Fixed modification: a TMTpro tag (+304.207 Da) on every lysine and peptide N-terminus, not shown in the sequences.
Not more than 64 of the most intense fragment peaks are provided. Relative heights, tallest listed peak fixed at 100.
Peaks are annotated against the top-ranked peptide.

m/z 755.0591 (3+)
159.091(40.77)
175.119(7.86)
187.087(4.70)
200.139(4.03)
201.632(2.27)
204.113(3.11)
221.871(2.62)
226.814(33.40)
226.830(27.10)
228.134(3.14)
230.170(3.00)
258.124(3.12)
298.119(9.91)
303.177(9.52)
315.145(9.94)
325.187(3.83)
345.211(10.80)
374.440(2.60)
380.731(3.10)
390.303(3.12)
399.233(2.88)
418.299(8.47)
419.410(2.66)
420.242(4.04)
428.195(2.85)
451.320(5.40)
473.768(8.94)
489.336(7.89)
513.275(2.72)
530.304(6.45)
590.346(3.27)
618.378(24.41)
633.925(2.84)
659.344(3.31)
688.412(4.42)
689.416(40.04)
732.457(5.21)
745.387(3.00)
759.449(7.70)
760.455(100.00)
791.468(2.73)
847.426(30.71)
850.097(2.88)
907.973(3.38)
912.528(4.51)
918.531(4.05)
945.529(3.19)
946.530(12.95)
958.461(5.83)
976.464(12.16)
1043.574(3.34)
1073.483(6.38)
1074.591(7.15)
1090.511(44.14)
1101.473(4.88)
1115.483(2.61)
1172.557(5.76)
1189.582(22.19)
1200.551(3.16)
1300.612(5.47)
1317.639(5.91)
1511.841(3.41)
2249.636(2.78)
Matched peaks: 175.12 = y1 +R | 303.18 = y3 +GA | 530.30 = y5 +NI | 659.34 = y6 +E | 847.43 = y8 +ST | 976.46 = y9 +E | 1090.51 = y10 +N | 1189.58 = y11 +V | 1317.64 = y12 +Q | 418.30 = b1 +I | 489.34 = b2 +A | 618.38 = b3 +E | 689.42 = b4 +A | 760.46 = b5 +A | 946.53 = b6 +W | 1074.59 = b7 +Q | 399.23 = y4-NH3 | 513.28 = y5-NH3 | 958.46 = y9-H2O | 1073.48 = y10-NH3 | 1172.56 = y11-NH3 | 1300.61 = y12-NH3 | 390.30 = a1 | 732.46 = a5 | 918.53 = a6 | 200.14 = internal QV-CO | 228.13 = internal QV | 258.12 = internal AW | 315.15 = internal WQ | 159.09 = Imm-W
Peptide call: IAEAAWQVNESTENIGAR
Probability: 0.99
Mass error: -0.5 ppm
Matched intensity: 70%
Backbone bonds with an ion: 14 of 17
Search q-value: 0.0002
Observed mass: 2262.155 Da

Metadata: Proteins were cut into peptides with trypsin. Tandem mass spectra were obtained on Orbitrap Fusion Lumos.